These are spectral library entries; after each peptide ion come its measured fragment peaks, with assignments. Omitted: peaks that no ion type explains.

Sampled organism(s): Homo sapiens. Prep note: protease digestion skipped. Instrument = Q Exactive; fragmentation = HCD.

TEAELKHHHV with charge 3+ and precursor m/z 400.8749
[
84.045	49.1 = Imm-E-H2O
84.081	58.5 = Imm-K-NH3
86.097	100.0 = Imm-L/I
102.055	36.4 = Imm-E
110.072	46.0 = Imm-H
203.103	62.4 = a2
231.098	28.3 = b2
255.145	23.3 = y2
385.726	17.2 = y6²⁺
485.765	65.3 = y8²⁺
529.260	13.6 = y4
541.280	19.4 = y9-H2O²⁺
550.282	23.5 = y9²⁺
]
Posterior probability: 99%

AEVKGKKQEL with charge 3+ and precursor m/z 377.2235
[
84.045	20.0 = Imm-E-H2O
84.081	45.9 = Imm-K-NH3
86.097	81.5 = Imm-L/I
102.055	36.2 = Imm-E
132.102	31.9 = y1
173.092	79.1 = a2
201.087	46.0 = b2
228.170	11.2 = int VK
243.135	11.0 = y2-H2O
407.248	8.2 = y7-NH3²⁺
415.758	35.5 = y7²⁺
456.290	8.3 = y8-H2O²⁺
465.293	100.0 = y8²⁺
499.781	14.3 = b9²⁺
517.299	8.5 = y4
520.809	57.1 = y9-H2O²⁺
529.815	45.2 = y9²⁺
702.413	36.3 = y6
830.516	8.7 = y7
]
Posterior probability: 99%

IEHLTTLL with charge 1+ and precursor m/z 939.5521
[
86.097	38.5 = Imm-L/I
110.072	18.2 = Imm-H
215.139	9.5 = a2
243.134	12.6 = b2
251.150	18.0 = int HL
328.223	10.4 = y3-H2O
380.193	100.0 = b3
465.282	18.1 = a4
493.277	71.3 = b4
566.334	15.6 = a5
576.316	26.0 = b5-H2O
594.325	47.2 = b5
677.361	61.6 = b6-H2O
695.372	47.3 = b6
697.424	28.7 = y6
780.463	9.8 = a7
790.447	64.0 = b7-H2O
808.456	52.4 = b7
921.546	15.3 = parent-H2O
]
Posterior probability: 99%